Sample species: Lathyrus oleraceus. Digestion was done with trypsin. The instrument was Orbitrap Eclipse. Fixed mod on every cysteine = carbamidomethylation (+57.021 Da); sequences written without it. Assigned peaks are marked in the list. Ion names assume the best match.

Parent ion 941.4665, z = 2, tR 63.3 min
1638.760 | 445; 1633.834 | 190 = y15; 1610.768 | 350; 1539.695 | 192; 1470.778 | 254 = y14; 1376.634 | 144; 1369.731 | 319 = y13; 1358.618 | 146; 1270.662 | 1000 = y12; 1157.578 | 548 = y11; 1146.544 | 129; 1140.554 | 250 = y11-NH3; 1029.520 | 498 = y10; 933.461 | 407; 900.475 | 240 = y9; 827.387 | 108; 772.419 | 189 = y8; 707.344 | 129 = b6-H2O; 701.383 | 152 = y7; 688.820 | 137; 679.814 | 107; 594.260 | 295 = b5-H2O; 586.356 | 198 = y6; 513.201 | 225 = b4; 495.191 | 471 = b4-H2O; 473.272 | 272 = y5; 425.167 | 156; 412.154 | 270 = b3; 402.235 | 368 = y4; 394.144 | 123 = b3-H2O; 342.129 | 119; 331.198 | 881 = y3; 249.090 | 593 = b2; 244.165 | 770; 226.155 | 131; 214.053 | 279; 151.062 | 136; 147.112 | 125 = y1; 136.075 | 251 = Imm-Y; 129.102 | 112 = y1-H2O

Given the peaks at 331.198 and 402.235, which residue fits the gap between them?
Difference 71.037, in line with alanine (A) (residue mass 71.037).

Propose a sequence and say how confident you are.
TM[Oxidation]YTVLQEQADIAAPSK
Probability correct: 95%
Competing matches: none in contention